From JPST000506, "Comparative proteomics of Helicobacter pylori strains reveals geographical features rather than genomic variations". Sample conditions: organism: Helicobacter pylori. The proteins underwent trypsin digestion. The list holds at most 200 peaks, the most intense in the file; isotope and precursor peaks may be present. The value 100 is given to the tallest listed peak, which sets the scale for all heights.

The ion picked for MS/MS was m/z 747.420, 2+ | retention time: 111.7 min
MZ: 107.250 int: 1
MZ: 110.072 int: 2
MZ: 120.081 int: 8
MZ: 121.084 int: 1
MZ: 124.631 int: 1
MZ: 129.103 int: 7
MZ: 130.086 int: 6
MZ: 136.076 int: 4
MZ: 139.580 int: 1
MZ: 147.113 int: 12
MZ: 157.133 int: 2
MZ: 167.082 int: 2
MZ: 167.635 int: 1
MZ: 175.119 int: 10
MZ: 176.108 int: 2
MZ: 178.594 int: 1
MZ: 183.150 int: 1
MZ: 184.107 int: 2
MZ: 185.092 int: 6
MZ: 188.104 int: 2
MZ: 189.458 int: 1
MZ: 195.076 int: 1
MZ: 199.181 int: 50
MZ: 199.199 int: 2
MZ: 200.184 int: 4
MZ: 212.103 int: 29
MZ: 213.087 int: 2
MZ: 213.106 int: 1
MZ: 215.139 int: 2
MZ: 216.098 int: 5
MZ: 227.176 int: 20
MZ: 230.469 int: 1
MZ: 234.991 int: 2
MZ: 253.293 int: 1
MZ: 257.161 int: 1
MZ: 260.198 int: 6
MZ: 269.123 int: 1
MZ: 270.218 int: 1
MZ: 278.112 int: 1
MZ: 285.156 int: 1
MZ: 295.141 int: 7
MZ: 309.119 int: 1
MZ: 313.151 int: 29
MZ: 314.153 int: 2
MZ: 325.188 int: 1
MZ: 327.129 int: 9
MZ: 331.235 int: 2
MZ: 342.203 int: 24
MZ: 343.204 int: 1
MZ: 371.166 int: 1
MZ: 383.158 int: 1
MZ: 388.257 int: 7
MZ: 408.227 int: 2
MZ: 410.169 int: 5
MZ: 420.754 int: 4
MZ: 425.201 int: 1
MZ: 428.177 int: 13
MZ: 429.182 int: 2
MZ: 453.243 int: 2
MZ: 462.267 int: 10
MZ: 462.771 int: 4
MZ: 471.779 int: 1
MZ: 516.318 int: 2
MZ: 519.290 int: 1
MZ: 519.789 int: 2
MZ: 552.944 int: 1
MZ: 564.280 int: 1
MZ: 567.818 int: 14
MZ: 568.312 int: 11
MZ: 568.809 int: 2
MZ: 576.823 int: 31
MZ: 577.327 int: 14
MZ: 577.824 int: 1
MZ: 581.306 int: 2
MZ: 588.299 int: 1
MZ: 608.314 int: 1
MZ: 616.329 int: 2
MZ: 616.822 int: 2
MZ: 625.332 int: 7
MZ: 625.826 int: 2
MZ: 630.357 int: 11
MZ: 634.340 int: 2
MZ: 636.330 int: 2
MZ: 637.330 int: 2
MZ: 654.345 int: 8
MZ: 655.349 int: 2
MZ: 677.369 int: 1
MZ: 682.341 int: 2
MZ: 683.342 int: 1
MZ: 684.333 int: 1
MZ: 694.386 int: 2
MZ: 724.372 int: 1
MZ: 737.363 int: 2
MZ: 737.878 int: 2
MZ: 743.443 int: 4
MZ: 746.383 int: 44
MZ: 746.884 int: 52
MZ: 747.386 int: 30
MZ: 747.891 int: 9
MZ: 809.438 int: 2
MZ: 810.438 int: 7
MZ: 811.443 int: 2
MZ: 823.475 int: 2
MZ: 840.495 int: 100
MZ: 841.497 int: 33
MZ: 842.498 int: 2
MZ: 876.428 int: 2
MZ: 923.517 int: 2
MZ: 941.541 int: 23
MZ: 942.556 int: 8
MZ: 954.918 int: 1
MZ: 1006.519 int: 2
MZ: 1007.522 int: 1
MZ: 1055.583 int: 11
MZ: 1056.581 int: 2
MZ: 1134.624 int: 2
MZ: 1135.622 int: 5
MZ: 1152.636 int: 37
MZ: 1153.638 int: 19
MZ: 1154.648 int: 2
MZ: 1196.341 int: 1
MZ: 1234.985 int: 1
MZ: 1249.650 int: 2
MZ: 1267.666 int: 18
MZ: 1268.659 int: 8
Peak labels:
y1 +K 147.11
y2 +I 260.20
y3 +A 331.24
y4 +G 388.26
y5 +Q 516.32
y6 +N 630.36
y7 +L 743.44
y8 +P 840.50
y8++ 420.75
y9 +T 941.54
y10 +N 1055.58
y11 +P 1152.64
y11++ 576.82
y12 +D 1267.67
y12++ 634.34
b2 +IL 227.18
b3 +D 342.20
b6 +PNT 654.35
y1-H2O 129.10
y1-NH3 130.09
y8-NH3 823.48
y9-H2O++ 462.27
y10-H2O++ 519.29
y10-NH3++ 519.79
y11-H2O 1134.62
y11-NH3 1135.62
y11-H2O++ 567.82
y11-NH3++ 568.31
y12-H2O 1249.65
y12-H2O++ 625.33
b6-H2O 636.33
a2 199.18
int(PN-CO) 184.11
int(DP-CO) 185.09
int(NT-CO) 188.10
int(PN) 212.10
int(DP) 213.09
int(NT) 216.10
int(PNT-H2O) 295.14
int(PNT) 313.15
int(PLN) 325.19
int(DPN) 327.13
int(NQGA) 371.17
int(DPNT) 428.18
int(PLNQGA) 581.31
int(PNTPLN) 637.33
a2 M+1 200.18
int(PN) M+1 213.11
int(PNT) M+1 314.15
b3 M+1 343.20
int(DPNT) M+1 429.18
y9-H2O++ M+1 462.77
y11-NH3++ M+1 568.81
y11++ M+1 577.33
y11++ M+2 577.82
b6 M+1 655.35
y8 M+1 841.50
y8 M+2 842.50
y10 M+1 1056.58
y11 M+1 1153.64
y11 M+2 1154.65
y12 M+1 1268.66
Top candidate: ILDPNTPLNQGAIK, 0.99
Modified residues: none
Elemental formula: C66H112N18O21
Theoretical neutral mass: 1492.8249 Da
Matched intensity: 72%
From protein: UvrABC system protein A (uvrA, P56474)
Protein positions: 295-308
Protein's organism: Helicobacter pylori
Order not fixed by the main ion series: none